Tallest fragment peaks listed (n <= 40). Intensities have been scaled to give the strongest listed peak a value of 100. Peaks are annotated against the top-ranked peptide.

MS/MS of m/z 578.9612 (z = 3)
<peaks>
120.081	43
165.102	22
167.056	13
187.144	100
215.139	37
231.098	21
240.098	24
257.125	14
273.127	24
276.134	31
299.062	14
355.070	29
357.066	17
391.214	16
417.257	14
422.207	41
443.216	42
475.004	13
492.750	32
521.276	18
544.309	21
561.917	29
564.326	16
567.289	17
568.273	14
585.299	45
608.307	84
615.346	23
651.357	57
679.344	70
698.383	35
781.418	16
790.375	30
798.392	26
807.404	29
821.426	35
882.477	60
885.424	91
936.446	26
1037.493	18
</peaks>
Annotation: {"y3": 422.21, "y4": 521.28, "y5": 608.31, "y6": 679.34, "y7": 807.40, "y8": 936.45, "y9": 1037.49, "b2": 215.14, "b5": 585.30, "b6": 698.38, "y5-CH4SO": 544.31, "y6-CH4SO": 615.35, "y7-NH3": 790.38, "b5-H2O": 567.29, "b5-NH3": 568.27, "b7-H2O": 781.42, "a2": 187.14, "TE internal": 231.10, "QQ internal": 257.13}
Top hit: TIQQNITEQASVM(ox)QK
Probability: 99%
Lower-ranked matches: n/a
Share of listed intensity explained: 50%
Cleavages seen: 9 of 14
From protein: Deubiquitinating protein VCPIP1 (VCPIP1, Q96JH7)
Protein's organism: Homo sapiens

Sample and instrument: Sample source (organism): Homo sapiens. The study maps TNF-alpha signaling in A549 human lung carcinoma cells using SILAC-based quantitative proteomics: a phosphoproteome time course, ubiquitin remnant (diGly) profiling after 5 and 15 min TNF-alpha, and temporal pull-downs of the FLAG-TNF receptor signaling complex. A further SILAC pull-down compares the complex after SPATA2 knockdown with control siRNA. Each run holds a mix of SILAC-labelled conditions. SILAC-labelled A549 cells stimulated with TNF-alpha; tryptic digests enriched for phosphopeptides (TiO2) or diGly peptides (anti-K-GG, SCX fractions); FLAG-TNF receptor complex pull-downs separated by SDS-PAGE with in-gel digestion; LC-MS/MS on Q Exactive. Digestion protease: trypsin. Fragmentation | HCD.